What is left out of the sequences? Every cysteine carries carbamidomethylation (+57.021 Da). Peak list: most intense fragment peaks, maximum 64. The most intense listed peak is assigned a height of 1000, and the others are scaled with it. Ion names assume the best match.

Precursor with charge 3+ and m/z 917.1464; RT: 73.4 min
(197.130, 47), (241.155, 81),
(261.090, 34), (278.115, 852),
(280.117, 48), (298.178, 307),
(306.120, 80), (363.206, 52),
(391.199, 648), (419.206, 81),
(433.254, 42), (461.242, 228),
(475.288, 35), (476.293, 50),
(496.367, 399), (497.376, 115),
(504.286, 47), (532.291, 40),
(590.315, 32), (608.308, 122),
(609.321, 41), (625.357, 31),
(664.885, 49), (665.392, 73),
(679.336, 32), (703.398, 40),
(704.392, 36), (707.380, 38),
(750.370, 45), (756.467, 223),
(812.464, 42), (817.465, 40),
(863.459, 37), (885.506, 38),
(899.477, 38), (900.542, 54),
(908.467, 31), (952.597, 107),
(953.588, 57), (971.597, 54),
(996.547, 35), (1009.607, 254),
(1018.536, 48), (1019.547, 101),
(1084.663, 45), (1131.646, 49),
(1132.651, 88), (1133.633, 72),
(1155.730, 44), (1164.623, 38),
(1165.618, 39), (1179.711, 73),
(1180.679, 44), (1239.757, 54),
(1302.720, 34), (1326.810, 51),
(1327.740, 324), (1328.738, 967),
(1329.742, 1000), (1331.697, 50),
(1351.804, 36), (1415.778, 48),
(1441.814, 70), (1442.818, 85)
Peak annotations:
* 475.288 = y5
* 756.467 = y8 +PAI
* 952.597 = y10 +PV
* 1009.607 = y11 +G
* 1179.711 = y13 +GI
* 812.464 = y17++
* 241.155 = b2 +(fo)-IV
* 298.178 = b3 +G
* 461.242 = b4 +Y
* 608.308 = b5 +F
* 707.380 = b6 +V
Shortlist:
* (fo)-IVGYFVSGCDPSIM(ox)GIGPVPAISGALK, unlikely, 35%
* something else, likely, 65%

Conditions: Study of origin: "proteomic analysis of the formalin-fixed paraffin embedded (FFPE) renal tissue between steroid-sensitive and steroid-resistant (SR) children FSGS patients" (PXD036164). Sample source (organism): Homo sapiens. Experimental condition: material: kidney biopsy, formalin-fixed paraffin-embedded; clinical group: focal segmental glomerulosclerosis (children). The protein sample was treated with trypsin for digestion. The instrument in this experiment was Q Exactive HF; ions were fragmented by HCD.